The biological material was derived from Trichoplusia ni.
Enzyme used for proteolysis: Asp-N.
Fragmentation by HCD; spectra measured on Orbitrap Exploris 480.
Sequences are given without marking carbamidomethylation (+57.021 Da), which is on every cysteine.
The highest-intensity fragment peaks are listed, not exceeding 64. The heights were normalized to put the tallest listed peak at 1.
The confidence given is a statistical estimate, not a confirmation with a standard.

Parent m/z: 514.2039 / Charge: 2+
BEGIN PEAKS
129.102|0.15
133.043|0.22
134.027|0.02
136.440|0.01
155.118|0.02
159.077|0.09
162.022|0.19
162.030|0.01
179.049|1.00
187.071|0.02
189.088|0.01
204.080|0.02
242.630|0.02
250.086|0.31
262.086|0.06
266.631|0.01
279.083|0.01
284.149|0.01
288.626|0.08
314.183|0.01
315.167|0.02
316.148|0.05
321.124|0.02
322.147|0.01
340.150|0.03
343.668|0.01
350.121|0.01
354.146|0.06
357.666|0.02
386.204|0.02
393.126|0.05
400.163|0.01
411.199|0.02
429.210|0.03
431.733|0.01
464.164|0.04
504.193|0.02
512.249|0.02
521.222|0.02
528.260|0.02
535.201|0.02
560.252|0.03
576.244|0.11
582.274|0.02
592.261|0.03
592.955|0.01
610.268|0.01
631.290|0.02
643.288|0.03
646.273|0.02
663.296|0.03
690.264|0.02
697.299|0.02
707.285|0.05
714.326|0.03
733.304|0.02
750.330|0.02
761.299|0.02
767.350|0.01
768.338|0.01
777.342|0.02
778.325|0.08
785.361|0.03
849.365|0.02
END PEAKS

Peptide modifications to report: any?
Yes. Modification list: oxidation on M5.

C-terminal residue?
Cysteine, C.

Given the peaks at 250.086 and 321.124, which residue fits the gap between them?
Between the peaks lies a gap of 71.038, matching alanine (A), for which the residue mass is 71.037.

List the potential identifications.
DAKNM(ox)MAAC (strong, 90%) / DAKNMM(ox)AAC (very weak, 5%)
Too few site-determining ions to place the modification firmly.

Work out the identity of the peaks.
y(1): 179.049
y(2): 250.086
imm. C(cam): 133.043
b(5): 576.244
a(2): 159.077
b(5)++: 288.626
b(7): 778.325
b(6)++: 354.146
NM(ox) internal: 262.086
b(6): 707.285
NM(ox)M internal: 393.126
NM(ox)MA internal: 464.164
b(4): 429.210
b(8)-CH4SO: 785.361
b(7)-CH4SO: 714.326
b(6)-CH4SO: 643.288
a(7): 750.330
b(2): 187.071
b(4)-H2O: 411.199
y(3): 321.124
b(7)-NH3: 761.299
y(5)-CH4SO: 535.201
b(8): 849.365
y(7)-CH4SO: 777.342
b(3): 315.167
KNM(ox)M internal: 521.222
b(5)-CH4SO: 512.249
b(6)-NH3: 690.264
M(ox)MA internal: 350.121
AKN internal: 314.183
M(ox)M internal: 279.083